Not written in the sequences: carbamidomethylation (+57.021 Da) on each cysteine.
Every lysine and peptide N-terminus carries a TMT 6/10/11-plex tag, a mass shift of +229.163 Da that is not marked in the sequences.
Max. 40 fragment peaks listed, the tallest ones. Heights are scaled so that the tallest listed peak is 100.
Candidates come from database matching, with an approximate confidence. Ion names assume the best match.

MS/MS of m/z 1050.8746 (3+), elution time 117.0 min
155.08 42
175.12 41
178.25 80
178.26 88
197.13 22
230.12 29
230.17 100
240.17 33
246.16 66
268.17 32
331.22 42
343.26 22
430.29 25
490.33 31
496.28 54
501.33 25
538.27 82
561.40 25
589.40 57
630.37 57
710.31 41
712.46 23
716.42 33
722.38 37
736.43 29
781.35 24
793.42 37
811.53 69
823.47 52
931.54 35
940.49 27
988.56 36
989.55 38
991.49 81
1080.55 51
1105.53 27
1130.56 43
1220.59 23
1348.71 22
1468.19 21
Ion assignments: y1 175.12; y2 246.16; y4 538.27; y6 710.31; y7 781.35; y9 991.49; y10 1105.53; b1 343.26; b2 490.33; b3 589.40; b4 736.43; b5 823.47; b7 1080.55; a3 561.40; PGI internal 268.17; whole tag 230.17
Candidates, best first:
#1 IFVM(+15.99)SPCPGIITQEINNPLAGDYEAR	99%
Molecular formula: C136[13C]4H221N34[15N]O43S2; Error: +9.2 ppm; Intensity explained: 45%; Bond coverage: 13 of 25; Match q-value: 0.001; Protein: ABC transporter related (Dhaf_2657, B8FW71); Measured neutral mass: 3149.602 Da; Stretches of unproven order: P6-C7, P8-N16, P18-L19, G21-D22, Y23-E24

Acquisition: Species of origin: Desulfitobacterium hafniense DCB-2. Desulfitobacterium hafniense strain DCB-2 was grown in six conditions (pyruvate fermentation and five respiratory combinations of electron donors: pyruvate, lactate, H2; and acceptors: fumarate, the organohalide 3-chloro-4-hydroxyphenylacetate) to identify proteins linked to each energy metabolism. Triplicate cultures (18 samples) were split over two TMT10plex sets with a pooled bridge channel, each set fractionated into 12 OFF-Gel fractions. Experimental condition: strain: DCB-2; material: cells; extract: OFF-Gel peptide fraction; fraction: 01. Digestion: trypsin. Note that the data were acquired on Orbitrap Fusion Lumos with HCD fragmentation.